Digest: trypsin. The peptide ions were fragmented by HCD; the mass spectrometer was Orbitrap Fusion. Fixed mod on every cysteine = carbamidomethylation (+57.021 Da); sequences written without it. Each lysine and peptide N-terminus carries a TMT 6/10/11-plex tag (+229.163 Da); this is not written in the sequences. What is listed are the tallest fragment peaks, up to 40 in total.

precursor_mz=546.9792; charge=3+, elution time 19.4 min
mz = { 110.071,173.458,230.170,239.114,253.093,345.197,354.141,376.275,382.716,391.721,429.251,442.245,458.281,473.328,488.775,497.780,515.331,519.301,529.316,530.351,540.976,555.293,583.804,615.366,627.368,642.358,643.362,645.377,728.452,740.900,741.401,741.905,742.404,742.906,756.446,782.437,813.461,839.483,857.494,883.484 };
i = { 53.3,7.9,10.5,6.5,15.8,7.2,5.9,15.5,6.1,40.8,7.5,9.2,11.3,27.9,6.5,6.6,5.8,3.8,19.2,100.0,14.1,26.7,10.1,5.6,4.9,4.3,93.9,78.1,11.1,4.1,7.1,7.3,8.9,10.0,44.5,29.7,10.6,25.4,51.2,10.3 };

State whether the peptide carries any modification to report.
Negative.

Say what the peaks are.
y3 at 530.351 | b4 at 643.362 | y4 at 645.377 | imm(H) at 110.071 | b6 at 857.494 | b5 at 756.446 | y5²⁺ at 391.721 | y5 at 782.437 | y2 at 473.328 | b8²⁺ at 555.293 | b6-H2O at 839.483 | b3 at 529.316 | int. HD at 253.093 | y1 at 376.275 | p-H2O³⁺ at 540.976 | b2 at 458.281 | a5 at 728.452 | tag ion at 230.170 | y6 at 883.484 | b9²⁺ at 583.804 | y6²⁺ at 442.245 | b1 at 345.197 | b7²⁺ at 497.780 | int. TH at 239.114 | b7-H2O²⁺ at 488.775 | y5-H2O²⁺ at 382.716 | int. THD at 354.141 | a4 at 615.366 | y4-H2O at 627.368

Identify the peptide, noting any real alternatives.
DLANITHDGPK
Certainty: 99%